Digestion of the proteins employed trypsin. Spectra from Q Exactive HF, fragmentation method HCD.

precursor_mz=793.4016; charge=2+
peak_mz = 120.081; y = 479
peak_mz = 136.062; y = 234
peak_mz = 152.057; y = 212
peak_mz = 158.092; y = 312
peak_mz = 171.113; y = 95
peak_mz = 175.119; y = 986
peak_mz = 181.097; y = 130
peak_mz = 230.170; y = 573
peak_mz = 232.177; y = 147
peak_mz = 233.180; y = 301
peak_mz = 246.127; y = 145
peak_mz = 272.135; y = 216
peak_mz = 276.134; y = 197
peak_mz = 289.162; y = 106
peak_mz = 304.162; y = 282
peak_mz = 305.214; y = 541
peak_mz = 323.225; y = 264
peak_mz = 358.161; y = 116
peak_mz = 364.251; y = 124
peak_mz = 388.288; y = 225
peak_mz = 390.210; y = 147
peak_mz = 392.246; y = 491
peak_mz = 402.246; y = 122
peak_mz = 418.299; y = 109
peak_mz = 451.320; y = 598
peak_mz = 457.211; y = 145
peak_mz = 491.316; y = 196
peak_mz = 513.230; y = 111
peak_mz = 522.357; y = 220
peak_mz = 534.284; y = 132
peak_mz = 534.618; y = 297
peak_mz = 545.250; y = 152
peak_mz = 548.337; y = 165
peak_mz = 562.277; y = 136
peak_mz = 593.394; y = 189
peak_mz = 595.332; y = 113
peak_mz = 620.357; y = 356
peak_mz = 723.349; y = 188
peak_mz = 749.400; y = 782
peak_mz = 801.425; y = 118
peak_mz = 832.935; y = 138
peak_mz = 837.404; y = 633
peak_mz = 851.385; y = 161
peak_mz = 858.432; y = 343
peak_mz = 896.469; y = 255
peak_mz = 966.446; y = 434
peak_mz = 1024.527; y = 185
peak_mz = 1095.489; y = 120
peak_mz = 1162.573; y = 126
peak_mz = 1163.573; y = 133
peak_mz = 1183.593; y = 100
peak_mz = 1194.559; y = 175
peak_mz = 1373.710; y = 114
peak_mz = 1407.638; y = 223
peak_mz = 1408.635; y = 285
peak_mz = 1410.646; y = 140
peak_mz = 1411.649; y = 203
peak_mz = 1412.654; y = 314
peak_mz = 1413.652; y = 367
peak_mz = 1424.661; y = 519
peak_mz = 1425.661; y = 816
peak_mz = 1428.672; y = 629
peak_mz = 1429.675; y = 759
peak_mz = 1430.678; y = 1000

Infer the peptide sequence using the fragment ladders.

The precursor ion at m/z 793.4016 carries charge 2+, so its neutral mass is 1584.789 Da.

y fragments, read from the C-terminus, starting with one water and one proton (19.018):
y1 175.119: +156.101 = R
y2 289.162: +114.043 = N
y3 402.246: +113.084 = L/I
y4 562.277: +160.031 = C(+57.02)
y6 837.404: +275.127 = tentatively F + Q, order unknown
y7 966.446: +129.042 = E
y8 1095.489: +129.043 = E
y9 1194.559: +99.070 = V
Taking the last y ion from MH+ leaves 391.24 = S with the terminal +304.21

b-ion series, N-terminus onward, starting at 1.007 (a proton):
b1 392.246: +391.239 = S with the terminal +304.21
b2 491.316: +99.070 = V
b3 620.357: +129.041 = E
b4 749.400: +129.043 = E
b5 896.469: +147.069 = F
b6 1024.527: +128.058 = Q

It matches [TMTpro]-SVEEFQC[Carbamidomethyl]LNR, which is 1584.789 Da by calculation. The ladders do not distinguish L from I.

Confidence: 0.99
Annotated peaks:
- Imm-F, 120.081
- y1-NH3, 158.092
- y1, 175.119
- y2-NH3, 272.135
- y2, 289.162
- whole tag, 305.214
- int VEE, 358.161
- a1, 364.251
- b1, 392.246
- y3, 402.246
- b2, 491.316
- y4-NH3, 545.250
- y4, 562.277
- b3, 620.357
- b4, 749.400
- y6, 837.404
- b5, 896.469
- y7, 966.446
- b6, 1024.527
- y8, 1095.489
- y9, 1194.559